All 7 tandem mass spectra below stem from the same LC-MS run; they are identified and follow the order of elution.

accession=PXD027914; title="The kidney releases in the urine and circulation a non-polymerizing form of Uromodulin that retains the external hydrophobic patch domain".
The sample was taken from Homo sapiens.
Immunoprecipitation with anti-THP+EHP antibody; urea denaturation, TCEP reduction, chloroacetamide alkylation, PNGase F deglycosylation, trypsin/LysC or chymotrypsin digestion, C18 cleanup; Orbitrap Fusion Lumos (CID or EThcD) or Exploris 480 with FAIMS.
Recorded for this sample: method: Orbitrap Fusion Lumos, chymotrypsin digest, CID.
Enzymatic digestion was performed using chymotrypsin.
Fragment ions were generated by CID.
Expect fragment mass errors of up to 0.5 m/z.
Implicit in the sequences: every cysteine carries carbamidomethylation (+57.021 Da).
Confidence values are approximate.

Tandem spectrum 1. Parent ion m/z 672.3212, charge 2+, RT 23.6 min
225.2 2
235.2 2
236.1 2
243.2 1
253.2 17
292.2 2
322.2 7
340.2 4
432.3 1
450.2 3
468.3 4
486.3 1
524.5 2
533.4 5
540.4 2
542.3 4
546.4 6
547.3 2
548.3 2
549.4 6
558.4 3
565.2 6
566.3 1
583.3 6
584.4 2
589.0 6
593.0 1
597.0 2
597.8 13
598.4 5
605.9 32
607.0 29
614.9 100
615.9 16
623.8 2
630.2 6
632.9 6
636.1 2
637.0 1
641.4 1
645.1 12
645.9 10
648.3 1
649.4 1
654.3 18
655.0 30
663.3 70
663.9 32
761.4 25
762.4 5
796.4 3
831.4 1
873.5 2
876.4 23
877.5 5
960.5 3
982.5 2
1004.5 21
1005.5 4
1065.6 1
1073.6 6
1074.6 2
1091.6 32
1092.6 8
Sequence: DHSKDGRWTEL (secure)
Modified residues: none
Calculated monoisotopic mass: 1342.6266 Da
Bonds covered: 7 of 10
Precursor neutral mass: 1342.628 Da
Residues the ladder does not order: G6-R7, T9-L11
Labelled peaks:
225.2 2 a2+
235.2 2 b2-H2O+
236.1 2 b2-NH3+
243.2 1 none
253.2 17 b2+
292.2 2 none
322.2 7 b3-H2O+
340.2 4 b3+
432.3 1 none
450.2 3 b4-H2O+
468.3 4 b4+
486.3 1 none
524.5 2 none
533.4 5 none
540.4 2 none
542.3 4 none
546.4 6 y9++
547.3 2 none
548.3 2 none
549.4 6 none
558.4 3 none
565.2 6 b5-H2O+
566.3 1 none
583.3 6 b5+
584.4 2 b5+ isotope
589.0 6 none
593.0 1 none
597.0 2 none
597.8 13 b10-H2O++
598.4 5 none
605.9 32 y10-H2O++
607.0 29 none
614.9 100 y10++
615.9 16 none
623.8 2 none
630.2 6 none
632.9 6 none
636.1 2 none
637.0 1 none
641.4 1 none
645.1 12 none
645.9 10 none
648.3 1 none
649.4 1 none
654.3 18 none
655.0 30 none
663.3 70 precursor-H2O++
663.9 32 none
761.4 25 y6+
762.4 5 y6+ isotope
796.4 3 b7+
831.4 1 none
873.5 2 none
876.4 23 y7+
877.5 5 y7+ isotope
960.5 3 none
982.5 2 b8+
1004.5 21 y8+
1005.5 4 y8+ isotope
1065.6 1 none
1073.6 6 y9-H2O+
1074.6 2 none
1091.6 32 y9+
1092.6 8 y9+ isotope

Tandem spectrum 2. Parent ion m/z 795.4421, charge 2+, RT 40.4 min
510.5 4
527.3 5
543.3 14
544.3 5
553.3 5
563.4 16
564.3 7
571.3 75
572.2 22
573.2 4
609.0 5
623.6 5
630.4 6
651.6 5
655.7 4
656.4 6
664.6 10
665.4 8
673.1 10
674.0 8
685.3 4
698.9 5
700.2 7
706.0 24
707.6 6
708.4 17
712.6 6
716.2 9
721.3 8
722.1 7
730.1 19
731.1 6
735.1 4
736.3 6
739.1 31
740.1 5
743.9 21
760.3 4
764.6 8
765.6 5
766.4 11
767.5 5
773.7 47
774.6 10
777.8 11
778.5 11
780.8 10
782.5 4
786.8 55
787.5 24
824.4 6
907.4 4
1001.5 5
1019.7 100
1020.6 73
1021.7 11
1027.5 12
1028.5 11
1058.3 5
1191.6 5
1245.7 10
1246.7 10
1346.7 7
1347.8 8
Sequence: SRTPEPRPSLSHLL (probable)
Modified residues: none
Calculated monoisotopic mass: 1588.8685 Da
Bonds covered: 5 of 13
Precursor neutral mass: 1588.870 Da
Residues the ladder does not order: S1-R2, P4-E5, P6-R7, P8-L13
Labelled peaks:
510.5 4 y9++
527.3 5 none
543.3 14 a5+
544.3 5 none
553.3 5 b5-H2O+
563.4 16 none
564.3 7 none
571.3 75 b5+
572.2 22 b5+ isotope
573.2 4 none
609.0 5 none
623.6 5 y11++
630.4 6 none
651.6 5 none
655.7 4 none
656.4 6 none
664.6 10 none
665.4 8 none
673.1 10 none
674.0 8 none
685.3 4 none
698.9 5 none
700.2 7 none
706.0 24 none
707.6 6 none
708.4 17 none
712.6 6 none
716.2 9 none
721.3 8 none
722.1 7 none
730.1 19 b13++
731.1 6 none
735.1 4 none
736.3 6 none
739.1 31 none
740.1 5 none
743.9 21 none
760.3 4 none
764.6 8 none
765.6 5 none
766.4 11 y7+
767.5 5 y7+ isotope
773.7 47 none
774.6 10 none
777.8 11 none
778.5 11 none
780.8 10 none
782.5 4 none
786.8 55 precursor-H2O++
787.5 24 none
824.4 6 b7+
907.4 4 none
1001.5 5 y9-H2O+
1019.7 100 y9+
1020.6 73 y9+ isotope
1021.7 11 none
1027.5 12 none
1028.5 11 none
1058.3 5 none
1191.6 5 b11-NH3+
1245.7 10 y11+
1246.7 10 y11+ isotope
1346.7 7 y12+
1347.8 8 none

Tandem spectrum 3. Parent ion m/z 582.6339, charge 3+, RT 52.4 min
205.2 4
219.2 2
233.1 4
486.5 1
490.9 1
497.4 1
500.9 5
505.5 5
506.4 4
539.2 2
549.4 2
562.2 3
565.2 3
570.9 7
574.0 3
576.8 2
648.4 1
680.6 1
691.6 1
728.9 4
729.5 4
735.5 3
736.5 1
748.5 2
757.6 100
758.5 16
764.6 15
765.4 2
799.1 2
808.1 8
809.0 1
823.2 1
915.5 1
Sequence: TMGPPREELSSRSVSL (secure)
Modified residues: none
Calculated monoisotopic mass: 1744.8778 Da
Bonds covered: 5 of 15
Precursor neutral mass: 1744.880 Da
Residues the ladder does not order: T1-M2, P4-L9, S10-V14
Labelled peaks:
205.2 4 a2+
219.2 2 none
233.1 4 b2+
486.5 1 none
490.9 1 none
497.4 1 none
500.9 5 none
505.5 5 y14+++
506.4 4 none
539.2 2 none
549.4 2 none
562.2 3 none
565.2 3 none
570.9 7 none
574.0 3 none
576.8 2 none
648.4 1 none
680.6 1 none
691.6 1 none
728.9 4 y13++
729.5 4 none
735.5 3 y7+
736.5 1 y7+ isotope
748.5 2 y14-H2O++
757.6 100 y14++
758.5 16 none
764.6 15 b14++
765.4 2 none
799.1 2 none
808.1 8 b15++
809.0 1 none
823.2 1 none
915.5 1 none

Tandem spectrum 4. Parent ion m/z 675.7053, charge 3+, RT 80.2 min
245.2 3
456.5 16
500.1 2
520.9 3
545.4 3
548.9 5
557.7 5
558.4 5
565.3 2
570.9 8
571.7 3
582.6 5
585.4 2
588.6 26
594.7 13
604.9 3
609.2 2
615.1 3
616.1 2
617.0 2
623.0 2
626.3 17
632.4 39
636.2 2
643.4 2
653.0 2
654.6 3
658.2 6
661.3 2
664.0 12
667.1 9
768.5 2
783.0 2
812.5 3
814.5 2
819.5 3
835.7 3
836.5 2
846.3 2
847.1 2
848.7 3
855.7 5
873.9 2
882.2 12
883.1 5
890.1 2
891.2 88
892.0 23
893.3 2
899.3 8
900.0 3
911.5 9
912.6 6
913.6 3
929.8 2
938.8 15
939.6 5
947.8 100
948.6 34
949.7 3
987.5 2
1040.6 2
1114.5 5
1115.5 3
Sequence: DLTIKVQDGGSPPRASSALL (secure)
Modified residues: none
Calculated monoisotopic mass: 2024.0902 Da
Bonds covered: 7 of 19
Precursor neutral mass: 2024.094 Da
Residues the ladder does not order: D1-L2, I4-S11, P12-A15
Labelled peaks:
245.2 3 y2+
456.5 16 y9++
500.1 2 none
520.9 3 none
545.4 3 none
548.9 5 none
557.7 5 b11++
558.4 5 none
565.3 2 none
570.9 8 none
571.7 3 none
582.6 5 none
585.4 2 none
588.6 26 b18-H2O+++
594.7 13 b18+++
604.9 3 none
609.2 2 none
615.1 3 none
616.1 2 none
617.0 2 none
623.0 2 none
626.3 17 none
632.4 39 b19+++
636.2 2 none
643.4 2 none
653.0 2 none
654.6 3 none
658.2 6 none
661.3 2 none
664.0 12 none
667.1 9 none
768.5 2 b15++
783.0 2 none
812.5 3 none
814.5 2 none
819.5 3 none
835.7 3 none
836.5 2 none
846.3 2 none
847.1 2 none
848.7 3 y17++
855.7 5 b17++
873.9 2 none
882.2 12 b18-H2O++
883.1 5 none
890.1 2 none
891.2 88 b18++
892.0 23 none
893.3 2 none
899.3 8 y18++
900.0 3 none
911.5 9 y9+
912.6 6 y9+ isotope
913.6 3 none
929.8 2 none
938.8 15 b19-H2O++
939.6 5 none
947.8 100 b19++
948.6 34 none
949.7 3 none
987.5 2 none
1040.6 2 none
1114.5 5 b11+
1115.5 3 b11+ isotope

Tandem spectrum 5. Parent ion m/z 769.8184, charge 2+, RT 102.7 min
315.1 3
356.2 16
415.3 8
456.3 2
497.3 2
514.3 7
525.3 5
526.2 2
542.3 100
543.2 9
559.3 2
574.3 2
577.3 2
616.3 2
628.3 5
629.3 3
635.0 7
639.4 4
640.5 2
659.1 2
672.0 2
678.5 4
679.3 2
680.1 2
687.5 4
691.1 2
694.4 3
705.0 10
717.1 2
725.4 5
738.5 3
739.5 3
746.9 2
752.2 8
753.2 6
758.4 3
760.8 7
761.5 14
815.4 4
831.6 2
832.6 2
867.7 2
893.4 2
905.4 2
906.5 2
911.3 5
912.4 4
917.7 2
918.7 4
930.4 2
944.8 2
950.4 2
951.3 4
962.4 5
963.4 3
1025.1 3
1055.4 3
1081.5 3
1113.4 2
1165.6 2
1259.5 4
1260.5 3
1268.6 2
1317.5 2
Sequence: GGGSGGGFGGGYGSGFGGF (probable)
Modified residues: none
Calculated monoisotopic mass: 1537.6222 Da
Bonds covered: 6 of 18
Precursor neutral mass: 1537.622 Da
Residues the ladder does not order: G1-F8, G11-Y12, G13-S14, G15-F16, G17-F19
Labelled peaks:
315.1 3 none
356.2 16 b6-NH3+
415.3 8 none
456.3 2 none
497.3 2 none
514.3 7 none
525.3 5 none
526.2 2 none
542.3 100 none
543.2 9 none
559.3 2 b8-H2O+
574.3 2 none
577.3 2 none
616.3 2 none
628.3 5 y7+
629.3 3 y7+ isotope
635.0 7 none
639.4 4 none
640.5 2 none
659.1 2 none
672.0 2 none
678.5 4 none
679.3 2 none
680.1 2 none
687.5 4 none
691.1 2 b10+
694.4 3 none
705.0 10 none
717.1 2 none
725.4 5 none
738.5 3 none
739.5 3 none
746.9 2 none
752.2 8 none
753.2 6 none
758.4 3 none
760.8 7 precursor-H2O++
761.5 14 none
815.4 4 none
831.6 2 none
832.6 2 none
867.7 2 none
893.4 2 b12-H2O+
905.4 2 y10+
906.5 2 none
911.3 5 b12+
912.4 4 none
917.7 2 none
918.7 4 none
930.4 2 none
944.8 2 none
950.4 2 b13-H2O+
951.3 4 none
962.4 5 y11+
963.4 3 y11+ isotope
1025.1 3 none
1055.4 3 b14+
1081.5 3 none
1113.4 2 none
1165.6 2 none
1259.5 4 b16+
1260.5 3 b16+ isotope
1268.6 2 none
1317.5 2 none

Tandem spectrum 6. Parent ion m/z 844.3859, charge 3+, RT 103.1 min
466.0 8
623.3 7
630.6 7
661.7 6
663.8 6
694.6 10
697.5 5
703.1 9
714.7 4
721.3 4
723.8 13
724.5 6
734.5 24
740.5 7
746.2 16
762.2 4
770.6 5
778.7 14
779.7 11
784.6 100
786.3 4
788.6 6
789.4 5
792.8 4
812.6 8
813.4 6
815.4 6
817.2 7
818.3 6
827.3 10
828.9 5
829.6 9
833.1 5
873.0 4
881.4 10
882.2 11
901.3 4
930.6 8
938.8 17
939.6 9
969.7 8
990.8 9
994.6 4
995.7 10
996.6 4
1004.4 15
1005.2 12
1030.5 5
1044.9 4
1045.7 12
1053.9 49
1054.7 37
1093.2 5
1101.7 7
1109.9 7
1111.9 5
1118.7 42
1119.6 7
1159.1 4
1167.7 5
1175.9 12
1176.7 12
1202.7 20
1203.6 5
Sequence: KSDQSRLDSELKNMQDMVEDY (secure)
Modified residues: none
Calculated monoisotopic mass: 2530.1316 Da
Bonds covered: 9 of 20
Precursor neutral mass: 2530.136 Da
Residues the ladder does not order: K1-D3, Q4-L7, S9-K12, M14-D16, E19-D20
Labelled peaks:
466.0 8 b8++
623.3 7 none
630.6 7 none
661.7 6 none
663.8 6 none
694.6 10 b12++
697.5 5 none
703.1 9 none
714.7 4 none
721.3 4 none
723.8 13 none
724.5 6 none
734.5 24 y18+++
740.5 7 none
746.2 16 none
762.2 4 none
770.6 5 none
778.7 14 none
779.7 11 none
784.6 100 none
786.3 4 none
788.6 6 none
789.4 5 none
792.8 4 none
812.6 8 none
813.4 6 none
815.4 6 b7+
817.2 7 none
818.3 6 none
827.3 10 none
828.9 5 none
829.6 9 none
833.1 5 none
873.0 4 none
881.4 10 none
882.2 11 none
901.3 4 none
930.6 8 b8+
938.8 17 b16++
939.6 9 none
969.7 8 none
990.8 9 none
994.6 4 none
995.7 10 none
996.6 4 none
1004.4 15 b17++
1005.2 12 none
1030.5 5 y8+
1044.9 4 none
1045.7 12 none
1053.9 49 b18++
1054.7 37 none
1093.2 5 none
1101.7 7 none
1109.9 7 none
1111.9 5 none
1118.7 42 none
1119.6 7 none
1159.1 4 none
1167.7 5 none
1175.9 12 b20++
1176.7 12 none
1202.7 20 none
1203.6 5 none

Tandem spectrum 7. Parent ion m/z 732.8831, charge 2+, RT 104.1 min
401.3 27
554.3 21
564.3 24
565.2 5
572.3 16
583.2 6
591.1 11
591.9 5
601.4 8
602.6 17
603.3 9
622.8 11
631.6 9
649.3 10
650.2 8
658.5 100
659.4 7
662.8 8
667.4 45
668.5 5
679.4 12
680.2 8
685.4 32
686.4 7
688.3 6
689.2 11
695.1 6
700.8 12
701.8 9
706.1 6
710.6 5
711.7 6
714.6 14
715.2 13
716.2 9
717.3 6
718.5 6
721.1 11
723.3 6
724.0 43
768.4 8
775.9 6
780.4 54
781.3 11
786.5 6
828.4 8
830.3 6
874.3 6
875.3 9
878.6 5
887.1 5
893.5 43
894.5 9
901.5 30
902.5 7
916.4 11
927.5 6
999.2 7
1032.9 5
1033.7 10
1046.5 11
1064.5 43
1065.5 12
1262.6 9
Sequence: SVGATGVITDYPTAL (probable)
Modified residues: none
Calculated monoisotopic mass: 1463.7508 Da
Bonds covered: 6 of 14
Precursor neutral mass: 1463.752 Da
Residues the ladder does not order: S1-V7, P12-T13, A14-L15
Labelled peaks:
401.3 27 y4+
554.3 21 b7-H2O+
564.3 24 y5+
565.2 5 y5+ isotope
572.3 16 b7+
583.2 6 none
591.1 11 none
591.9 5 none
601.4 8 none
602.6 17 none
603.3 9 none
622.8 11 none
631.6 9 none
649.3 10 none
650.2 8 none
658.5 100 none
659.4 7 none
662.8 8 none
667.4 45 b8-H2O+
668.5 5 b8-H2O+ isotope
679.4 12 y6+
680.2 8 none
685.4 32 b8+
686.4 7 b8+ isotope
688.3 6 none
689.2 11 none
695.1 6 none
700.8 12 none
701.8 9 none
706.1 6 none
710.6 5 none
711.7 6 none
714.6 14 none
715.2 13 none
716.2 9 none
717.3 6 none
718.5 6 none
721.1 11 none
723.3 6 none
724.0 43 precursor-H2O++
768.4 8 b9-H2O+
775.9 6 none
780.4 54 y7+
781.3 11 y7+ isotope
786.5 6 b9+
828.4 8 none
830.3 6 none
874.3 6 none
875.3 9 none
878.6 5 none
887.1 5 none
893.5 43 y8+
894.5 9 y8+ isotope
901.5 30 b10+
902.5 7 b10+ isotope
916.4 11 none
927.5 6 none
999.2 7 none
1032.9 5 none
1033.7 10 none
1046.5 11 b11-H2O+
1064.5 43 b11+
1065.5 12 b11+ isotope
1262.6 9 b13+